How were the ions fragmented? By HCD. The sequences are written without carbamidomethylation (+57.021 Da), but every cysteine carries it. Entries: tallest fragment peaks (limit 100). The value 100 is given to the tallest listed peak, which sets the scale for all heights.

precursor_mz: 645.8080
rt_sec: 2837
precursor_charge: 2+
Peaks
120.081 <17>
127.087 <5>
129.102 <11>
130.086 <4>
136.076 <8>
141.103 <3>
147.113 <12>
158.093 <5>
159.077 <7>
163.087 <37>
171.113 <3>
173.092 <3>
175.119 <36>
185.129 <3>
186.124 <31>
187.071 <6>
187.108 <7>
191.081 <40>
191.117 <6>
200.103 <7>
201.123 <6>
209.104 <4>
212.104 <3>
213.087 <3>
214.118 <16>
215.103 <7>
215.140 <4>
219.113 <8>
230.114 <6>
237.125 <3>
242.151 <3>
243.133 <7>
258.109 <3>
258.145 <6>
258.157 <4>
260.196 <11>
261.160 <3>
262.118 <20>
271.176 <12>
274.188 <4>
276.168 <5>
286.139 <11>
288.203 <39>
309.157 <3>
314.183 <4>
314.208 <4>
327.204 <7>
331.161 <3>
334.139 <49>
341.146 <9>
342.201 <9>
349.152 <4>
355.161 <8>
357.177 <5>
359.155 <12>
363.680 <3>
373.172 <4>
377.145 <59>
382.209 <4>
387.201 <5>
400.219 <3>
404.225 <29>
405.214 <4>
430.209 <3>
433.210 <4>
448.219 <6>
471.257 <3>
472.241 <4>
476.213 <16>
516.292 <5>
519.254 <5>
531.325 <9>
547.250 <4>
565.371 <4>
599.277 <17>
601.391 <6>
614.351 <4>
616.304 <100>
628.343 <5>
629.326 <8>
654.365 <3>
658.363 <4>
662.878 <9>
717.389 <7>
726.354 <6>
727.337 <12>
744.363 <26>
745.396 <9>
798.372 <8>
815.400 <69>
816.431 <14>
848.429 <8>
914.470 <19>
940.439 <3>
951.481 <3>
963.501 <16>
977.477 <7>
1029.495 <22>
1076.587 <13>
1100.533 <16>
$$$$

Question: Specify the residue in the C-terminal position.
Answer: Arginine, i.e. R.

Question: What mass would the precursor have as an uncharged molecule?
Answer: Neutral mass = 2 × (m/z − 1.00728) = 1289.601 Da.

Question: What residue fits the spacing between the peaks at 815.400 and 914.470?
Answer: Peak-to-peak difference 99.070; matches valine (V), residue mass 99.068.

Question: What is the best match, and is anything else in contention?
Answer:
  (+43.01)-FADVAQPDQTR, probability 0.99

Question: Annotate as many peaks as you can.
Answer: 616.30 -> y5; 815.40 -> y7; 377.15 -> b3; 191.08 -> b1; 163.09 -> a1; 175.12 -> y1; 404.23 -> y3; 744.36 -> y6; 1029.50 -> y9; 262.12 -> b2; 914.47 -> y8; 599.28 -> y5-NH3; 120.08 -> immonium F; 476.21 -> b4; 1100.53 -> y10; 727.34 -> y6-NH3; 286.14 -> int ADV; 341.15 -> int QPD; 798.37 -> y7-NH3; 200.10 -> int AQ; 187.11 -> int DV-CO; 215.10 -> int DV; 159.08 -> int AD-CO; 726.35 -> y6-H2O; 448.22 -> a4; 187.07 -> int AD; 230.11 -> int QT; 276.17 -> y2; 357.18 -> int ADVA; 519.25 -> y4; 387.20 -> y3-NH3; 158.09 -> y1-NH3; 258.16 -> y2-H2O; 547.25 -> b5; 349.15 -> a3; 171.11 -> int VA; 212.10 -> int QT-H2O; 213.09 -> int PD; 363.68 -> y6-H2O^2

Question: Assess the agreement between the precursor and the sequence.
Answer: Taking 645.8073 as the calculated m/z, the error equals +1.1 ppm.

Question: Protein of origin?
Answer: rRNA 2'-O-methyltransferase fibrillarin (FBL, P22087), residues 234 to 244.

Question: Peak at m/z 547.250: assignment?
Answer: The peak at m/z 547.250 is b5: the first 5 residues (FADVA), charge 1+.